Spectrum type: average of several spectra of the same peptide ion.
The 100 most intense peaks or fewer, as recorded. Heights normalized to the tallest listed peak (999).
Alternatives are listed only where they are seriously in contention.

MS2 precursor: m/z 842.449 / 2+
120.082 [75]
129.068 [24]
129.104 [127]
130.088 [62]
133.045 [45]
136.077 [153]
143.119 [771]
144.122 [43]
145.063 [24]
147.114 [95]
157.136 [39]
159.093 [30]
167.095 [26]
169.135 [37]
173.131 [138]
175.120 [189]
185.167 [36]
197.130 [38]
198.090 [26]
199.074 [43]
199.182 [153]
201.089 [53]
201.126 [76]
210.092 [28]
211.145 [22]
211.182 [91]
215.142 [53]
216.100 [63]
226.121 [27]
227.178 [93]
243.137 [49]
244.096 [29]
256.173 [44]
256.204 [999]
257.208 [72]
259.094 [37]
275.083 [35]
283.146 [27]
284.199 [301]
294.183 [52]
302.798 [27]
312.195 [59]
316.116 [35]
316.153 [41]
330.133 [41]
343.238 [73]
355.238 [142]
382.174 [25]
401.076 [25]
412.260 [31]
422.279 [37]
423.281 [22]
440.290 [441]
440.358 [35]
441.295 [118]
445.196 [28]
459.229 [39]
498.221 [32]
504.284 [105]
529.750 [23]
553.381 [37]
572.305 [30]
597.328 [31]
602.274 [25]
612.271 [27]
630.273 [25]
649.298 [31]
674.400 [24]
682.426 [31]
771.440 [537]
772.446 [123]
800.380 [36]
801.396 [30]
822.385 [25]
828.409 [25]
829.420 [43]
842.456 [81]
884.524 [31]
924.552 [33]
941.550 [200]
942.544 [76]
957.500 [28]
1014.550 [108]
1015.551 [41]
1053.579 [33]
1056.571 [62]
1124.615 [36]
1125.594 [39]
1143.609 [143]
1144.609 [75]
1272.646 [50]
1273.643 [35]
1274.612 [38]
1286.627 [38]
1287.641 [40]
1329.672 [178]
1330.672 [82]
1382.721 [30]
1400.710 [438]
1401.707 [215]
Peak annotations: 129.068 (int. AG); 143.119 (a1); 144.122 (a1 iso1); 175.120 (y1); 197.130 (int. IT-H2O); 211.145 (int. LP); 215.142 (int. IT); 256.204 (a2); 257.208 (a2 iso1); 284.199 (b2); 355.238 (b3); 412.260 (b4); 504.284 (y4); 572.305 (y11++); 597.328 (int. PGITID); 674.400 (y6); 771.440 (y7); 772.446 (y7 iso1); 800.380 (b8); 801.396 (b8 iso1); 842.456 (precursor++); 884.524 (y8); 941.550 (y9); 942.544 (y9 iso1); 1056.571 (y10); 1125.594 (y11-H2O); 1143.609 (y11); 1144.609 (y11 iso1); 1272.646 (y12); 1273.643 (y12 iso1); 1329.672 (y13); 1330.672 (y13 iso1); 1382.721 (y14-H2O); 1400.710 (y14); 1401.707 (y14 iso1)
Candidates:
1) [Carbamidomethyl]-LIAGESDGLPGITIDR [0.99]
Modified residues: carbamidomethylation on the N-terminus
Intensity explained: 60%
Order taken from the database: L1-I2, G11-I12, T13-D15

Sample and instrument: The sample derives from Escherichia coli. The spectra were recorded with HCD fragmentation.